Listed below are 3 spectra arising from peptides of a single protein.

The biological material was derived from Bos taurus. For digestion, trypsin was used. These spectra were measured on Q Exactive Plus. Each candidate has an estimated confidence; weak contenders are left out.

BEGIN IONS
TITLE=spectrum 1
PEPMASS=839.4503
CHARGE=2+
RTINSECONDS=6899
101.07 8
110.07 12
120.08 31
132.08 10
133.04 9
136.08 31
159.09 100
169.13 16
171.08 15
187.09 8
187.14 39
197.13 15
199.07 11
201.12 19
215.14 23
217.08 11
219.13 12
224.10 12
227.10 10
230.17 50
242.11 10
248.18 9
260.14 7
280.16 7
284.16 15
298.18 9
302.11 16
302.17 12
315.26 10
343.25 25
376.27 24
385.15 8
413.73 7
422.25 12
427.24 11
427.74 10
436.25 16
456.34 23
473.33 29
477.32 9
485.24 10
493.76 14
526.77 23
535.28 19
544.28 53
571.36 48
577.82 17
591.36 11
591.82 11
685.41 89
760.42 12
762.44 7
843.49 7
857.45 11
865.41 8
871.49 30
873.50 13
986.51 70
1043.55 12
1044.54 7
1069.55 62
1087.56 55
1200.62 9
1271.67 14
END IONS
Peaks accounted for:
y2 +LS 219.13
b1 +[TMT6plex]-L 343.25
b2 +L 456.34
b3 +D 571.36
b4 +N 685.41
b5 +W 871.49
b6 +D 986.51
b7 +T 1087.56
b9 +LA 1271.67
y2-H2O 201.12
y3-H2O 302.17
b7-H2O 1069.55
a1 315.26
a5 843.49
int(TL-CO) 187.14
int(TL-H2O) 197.13
int(DT-H2O) 199.07
int(TL) 215.14
int(DT) 217.08
int(WD) 302.11
imm. W 159.09
cleaved tag 230.17
Best hit: [TMT6plex]-LLDNWDTLASTLS
Posterior probability: 99%

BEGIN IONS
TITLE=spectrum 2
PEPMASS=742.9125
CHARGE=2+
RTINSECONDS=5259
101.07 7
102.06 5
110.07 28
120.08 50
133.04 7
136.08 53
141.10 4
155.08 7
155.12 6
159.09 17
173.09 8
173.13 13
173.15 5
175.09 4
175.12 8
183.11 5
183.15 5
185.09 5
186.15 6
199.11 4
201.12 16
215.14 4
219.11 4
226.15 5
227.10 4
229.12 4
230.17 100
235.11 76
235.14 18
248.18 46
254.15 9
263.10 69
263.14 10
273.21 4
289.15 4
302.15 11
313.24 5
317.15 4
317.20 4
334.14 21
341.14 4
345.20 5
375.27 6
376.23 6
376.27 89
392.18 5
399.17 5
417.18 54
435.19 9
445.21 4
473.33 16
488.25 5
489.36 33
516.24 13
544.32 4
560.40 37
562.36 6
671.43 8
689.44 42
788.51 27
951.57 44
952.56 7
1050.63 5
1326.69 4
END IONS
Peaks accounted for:
y1 +K[TMT6plex] 376.27
y2 +I 489.36
y3 +A 560.40
y4 +E 689.44
y5 +V 788.51
y6 +Y 951.57
y7 +V 1050.63
b2 +DF 263.10
b3 +A 334.14
b4 +T 435.19
y4-H2O 671.43
b4-H2O 417.18
b5-H2O 516.24
a2 235.11
int(AT-H2O) 155.08
int(AT) 173.09
int(TV-CO) 173.13
int(TV-H2O) 183.11
int(TV) 201.12
int(FA) 219.11
int(VE) 229.12
int(VY-CO) 235.14
int(VY) 263.14
int(YVE) 392.18
imm. E 102.06
imm. F 120.08
imm. Y 136.08
cleaved tag 230.17
Best hit: DFATVYVEAIK[TMT6plex]
Posterior probability: 99%

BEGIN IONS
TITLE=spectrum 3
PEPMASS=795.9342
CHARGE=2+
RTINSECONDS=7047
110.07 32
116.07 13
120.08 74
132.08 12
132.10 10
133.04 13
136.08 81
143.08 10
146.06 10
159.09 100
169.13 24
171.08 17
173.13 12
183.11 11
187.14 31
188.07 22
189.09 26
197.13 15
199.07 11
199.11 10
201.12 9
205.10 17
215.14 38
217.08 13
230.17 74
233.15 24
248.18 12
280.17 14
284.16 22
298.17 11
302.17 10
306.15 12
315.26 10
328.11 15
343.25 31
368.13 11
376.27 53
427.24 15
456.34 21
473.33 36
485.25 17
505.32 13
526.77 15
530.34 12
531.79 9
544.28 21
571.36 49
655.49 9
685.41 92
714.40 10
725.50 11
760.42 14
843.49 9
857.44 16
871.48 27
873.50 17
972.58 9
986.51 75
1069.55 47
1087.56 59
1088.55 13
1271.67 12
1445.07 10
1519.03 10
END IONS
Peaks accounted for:
y1 +L 132.10
y2 +T 233.15
b1 +[TMT6plex]-L 343.25
b2 +L 456.34
b3 +D 571.36
b4 +N 685.41
b5 +W 871.48
b6 +D 986.51
b7 +T 1087.56
b9 +LA 1271.67
y2-H2O 215.14
y3-H2O 302.17
b7-H2O 1069.55
a1 315.26
a5 843.49
imm. W 159.09
cleaved tag 230.17
Best hit: [TMT6plex]-LLDNWDTLASTL
Posterior probability: 99%

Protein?
Apolipoprotein A-I (APOA1, P15497).

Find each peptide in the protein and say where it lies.
DFATVYVEAIK (36-46), LLDNWDTLASTL (69-80), LLDNWDTLASTLS (69-81).

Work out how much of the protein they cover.
Together they cover 24 out of 265 residues (9%).